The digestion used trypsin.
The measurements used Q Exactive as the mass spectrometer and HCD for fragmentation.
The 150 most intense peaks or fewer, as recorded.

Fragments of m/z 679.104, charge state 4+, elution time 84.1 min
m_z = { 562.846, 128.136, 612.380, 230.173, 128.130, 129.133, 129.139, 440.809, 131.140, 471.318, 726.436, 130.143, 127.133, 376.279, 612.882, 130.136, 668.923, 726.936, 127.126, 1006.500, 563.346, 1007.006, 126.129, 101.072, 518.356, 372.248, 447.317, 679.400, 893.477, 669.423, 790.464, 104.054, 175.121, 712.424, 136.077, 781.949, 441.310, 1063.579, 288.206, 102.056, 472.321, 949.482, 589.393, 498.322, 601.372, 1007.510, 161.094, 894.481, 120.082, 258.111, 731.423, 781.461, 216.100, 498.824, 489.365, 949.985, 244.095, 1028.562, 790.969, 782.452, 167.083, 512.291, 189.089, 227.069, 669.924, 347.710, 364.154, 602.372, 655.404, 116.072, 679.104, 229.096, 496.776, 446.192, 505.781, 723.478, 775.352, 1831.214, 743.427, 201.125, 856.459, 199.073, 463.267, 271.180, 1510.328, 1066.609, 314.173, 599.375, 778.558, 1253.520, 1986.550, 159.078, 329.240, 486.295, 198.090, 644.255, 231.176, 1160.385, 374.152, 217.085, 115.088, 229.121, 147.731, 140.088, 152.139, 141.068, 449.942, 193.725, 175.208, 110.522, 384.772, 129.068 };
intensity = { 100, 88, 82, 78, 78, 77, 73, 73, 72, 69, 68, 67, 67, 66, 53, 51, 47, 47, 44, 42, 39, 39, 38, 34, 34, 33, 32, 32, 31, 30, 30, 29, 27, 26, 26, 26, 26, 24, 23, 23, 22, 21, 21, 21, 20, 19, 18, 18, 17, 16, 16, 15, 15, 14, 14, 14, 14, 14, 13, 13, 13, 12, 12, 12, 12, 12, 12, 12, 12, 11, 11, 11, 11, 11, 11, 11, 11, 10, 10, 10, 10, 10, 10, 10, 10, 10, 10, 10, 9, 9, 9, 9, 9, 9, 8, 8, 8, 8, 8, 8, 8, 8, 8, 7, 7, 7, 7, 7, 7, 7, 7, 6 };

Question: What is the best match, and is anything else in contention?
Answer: TSQESELNNMQDLVEDFK(+229.16)K(+229.16)
Est. probability: 99%

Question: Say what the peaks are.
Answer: imm. Q 101.072, imm. E 102.056, imm. M 104.054, imm. F 120.082, reporter 126.129, reporter 127.126, reporter 127.133, reporter 128.130, reporter 128.136, reporter 129.133, reporter 129.139, reporter 130.136, reporter 130.143, reporter 131.140, a2 161.094, b2 189.089, cleaved tag 230.173, cleaved tag 13C 231.176, internal-NMQ 374.152, y1 376.279, y3^2 440.809, y3^2 13C 441.310, b4 446.192, y4^2 498.322, y4^2 13C 498.824, y5^2 562.846, y5^2 13C 563.346, y6^2 612.380, y6^2 13C 612.882, b6-H2O 644.255, y7^2 668.923, y7^2 13C 669.423, y7^2 13C2 669.924, precursor^4 679.104, y8^2 726.436, y8^2 13C 726.936, b7 775.352, y9-H2O^2 781.461, y9-NH3^2 781.949, y9-NH3^2 13C 782.452, y9^2 790.464, y9^2 13C 790.969